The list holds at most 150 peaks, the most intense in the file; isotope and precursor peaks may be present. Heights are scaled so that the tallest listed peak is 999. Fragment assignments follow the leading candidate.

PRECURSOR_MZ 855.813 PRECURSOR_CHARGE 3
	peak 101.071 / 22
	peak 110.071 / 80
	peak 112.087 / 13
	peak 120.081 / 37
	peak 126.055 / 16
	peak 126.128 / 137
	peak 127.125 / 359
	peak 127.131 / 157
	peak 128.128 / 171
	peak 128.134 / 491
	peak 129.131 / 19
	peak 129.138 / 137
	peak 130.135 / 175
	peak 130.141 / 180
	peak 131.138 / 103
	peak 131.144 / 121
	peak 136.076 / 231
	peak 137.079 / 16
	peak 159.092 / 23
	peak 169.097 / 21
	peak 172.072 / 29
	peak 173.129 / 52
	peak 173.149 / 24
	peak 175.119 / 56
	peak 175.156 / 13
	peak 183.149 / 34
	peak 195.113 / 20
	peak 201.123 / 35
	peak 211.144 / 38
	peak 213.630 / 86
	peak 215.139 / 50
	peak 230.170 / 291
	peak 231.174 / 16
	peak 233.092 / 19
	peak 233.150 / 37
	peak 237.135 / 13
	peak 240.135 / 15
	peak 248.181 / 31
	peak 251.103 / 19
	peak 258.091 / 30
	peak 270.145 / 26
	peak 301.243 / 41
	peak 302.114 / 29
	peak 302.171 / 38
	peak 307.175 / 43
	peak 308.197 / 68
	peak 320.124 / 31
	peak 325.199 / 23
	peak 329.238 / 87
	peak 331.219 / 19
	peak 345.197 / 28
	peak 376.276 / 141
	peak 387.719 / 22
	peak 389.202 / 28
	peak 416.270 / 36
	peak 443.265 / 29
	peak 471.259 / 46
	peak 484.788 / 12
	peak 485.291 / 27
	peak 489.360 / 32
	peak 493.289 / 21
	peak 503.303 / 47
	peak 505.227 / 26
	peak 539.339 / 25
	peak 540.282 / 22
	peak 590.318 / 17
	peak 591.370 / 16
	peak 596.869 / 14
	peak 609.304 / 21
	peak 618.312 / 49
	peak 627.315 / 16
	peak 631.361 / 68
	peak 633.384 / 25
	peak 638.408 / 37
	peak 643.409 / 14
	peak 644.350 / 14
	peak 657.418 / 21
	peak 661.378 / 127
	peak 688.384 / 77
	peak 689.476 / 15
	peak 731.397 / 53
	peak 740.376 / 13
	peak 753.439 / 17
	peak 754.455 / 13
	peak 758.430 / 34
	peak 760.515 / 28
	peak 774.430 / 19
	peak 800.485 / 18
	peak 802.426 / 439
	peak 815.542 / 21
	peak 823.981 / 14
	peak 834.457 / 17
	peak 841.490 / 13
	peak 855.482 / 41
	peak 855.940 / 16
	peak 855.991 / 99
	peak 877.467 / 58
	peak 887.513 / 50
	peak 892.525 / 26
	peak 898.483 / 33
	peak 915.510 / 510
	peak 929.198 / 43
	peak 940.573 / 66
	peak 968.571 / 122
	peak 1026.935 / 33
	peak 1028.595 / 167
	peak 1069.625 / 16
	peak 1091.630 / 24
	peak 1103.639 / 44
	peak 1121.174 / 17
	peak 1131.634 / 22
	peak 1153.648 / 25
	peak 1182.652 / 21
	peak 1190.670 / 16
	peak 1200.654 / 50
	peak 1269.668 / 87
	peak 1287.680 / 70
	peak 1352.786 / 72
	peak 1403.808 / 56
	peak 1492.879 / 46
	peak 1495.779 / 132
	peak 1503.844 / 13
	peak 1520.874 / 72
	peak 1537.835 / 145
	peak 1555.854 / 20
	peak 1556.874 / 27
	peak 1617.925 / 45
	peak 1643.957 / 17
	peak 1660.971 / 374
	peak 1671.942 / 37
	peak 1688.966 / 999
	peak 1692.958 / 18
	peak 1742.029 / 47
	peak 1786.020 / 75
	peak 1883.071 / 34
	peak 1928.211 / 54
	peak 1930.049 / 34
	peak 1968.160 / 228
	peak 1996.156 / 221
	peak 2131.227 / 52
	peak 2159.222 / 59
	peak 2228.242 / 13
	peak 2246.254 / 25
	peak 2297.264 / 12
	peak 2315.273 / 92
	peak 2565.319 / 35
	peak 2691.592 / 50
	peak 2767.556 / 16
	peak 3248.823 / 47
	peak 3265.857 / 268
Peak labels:
101.071,imm Q
112.087,imm R-NH3
126.128,tag reporter
127.125,tag reporter
127.131,tag reporter
128.128,tag reporter
128.134,tag reporter
129.131,tag reporter
129.138,tag reporter
130.135,tag reporter
130.141,tag reporter
131.138,tag reporter
131.144,tag reporter
136.076,imm Y
137.079,imm Y M+1
169.097,internal PA
172.072,internal GN
173.129,internal SL-CO
183.149,internal IP-CO
195.113,internal PP
201.123,internal SL
211.144,internal IP
215.139,y2-H2O+
230.170,intact tag
231.174,intact tag M+1
233.092,internal YS-H2O
233.150,y2+
240.135,internal APA
251.103,internal YS
301.243,a1+
302.171,y3-H2O+
308.197,internal PPL
325.199,internal PAR
329.238,b1+
389.202,y4-H2O+
416.270,b2+
471.259,internal PPLY
485.291,b3-H2O+
493.289,internal PARPA
503.303,b3+
631.361,b4+
688.384,b5+
774.430,a6+
802.426,b6+
877.467,y8+
887.513,a7+
898.483,b7-NH3+
915.510,b7+
1028.595,b8+
1352.786,b11+
1492.879,a13+
1503.844,b13-NH3+
1520.874,b13+
1537.835,y15+
1617.925,b14+
1660.971,a15+
1671.942,b15-NH3+
1688.966,b15+
1786.020,b16+
1883.071,b17+
1968.160,a18+
1996.156,b18+
2131.227,a19+
2159.222,b19+
2228.242,b20-H2O+
2246.254,b20+
2315.273,b21-H2O+
Proposed sequence: (+229.16)-VSSQGNLIPARPAPAPPLYSSLT
Match confidence: firm
Modified residues: a TMT 6/10/11-plex tag on the N-terminus
Theoretical neutral mass: 2564.4165 Da
Explained intensity: 70%
Bonds covered: 18 of 22
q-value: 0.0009
Order not fixed by the main ion series: P9-R11, P12-A13, L22-T23

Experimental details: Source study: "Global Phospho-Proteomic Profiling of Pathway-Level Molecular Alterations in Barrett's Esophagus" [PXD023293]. organism=Homo sapiens. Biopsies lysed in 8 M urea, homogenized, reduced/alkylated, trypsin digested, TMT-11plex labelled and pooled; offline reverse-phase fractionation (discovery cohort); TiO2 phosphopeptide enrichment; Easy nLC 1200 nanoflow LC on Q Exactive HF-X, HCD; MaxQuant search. The peptides result from digestion with trypsin. Spectra from Q Exactive HF-X. Where isotope peaks gave a fragment's charge, it was converted to its singly charged m/z.